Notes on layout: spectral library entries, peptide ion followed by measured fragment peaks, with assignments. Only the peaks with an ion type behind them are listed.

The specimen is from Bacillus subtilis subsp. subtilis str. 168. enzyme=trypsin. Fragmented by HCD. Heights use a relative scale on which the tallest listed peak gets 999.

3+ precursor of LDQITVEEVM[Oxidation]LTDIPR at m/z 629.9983
175.12|314 y1+
197.13|131 internal IT-H2O
201.12|492 a2+
215.14|104 internal IT
229.12|441 b2+
244.09|165 internal DQ
247.11|92 internal VM[Oxidation]
255.14|328 y2-NH3+
259.09|95 internal EE
272.17|855 y2+
357.18|762 b3+
385.26|999 y3+
500.28|480 y4+
553.30|107 b5-H2O+
554.29|94 b5-NH3+
601.33|879 y5+
714.42|869 y6+
797.45|445 y7-CH4SO+
861.45|446 y7+
Probability: 99%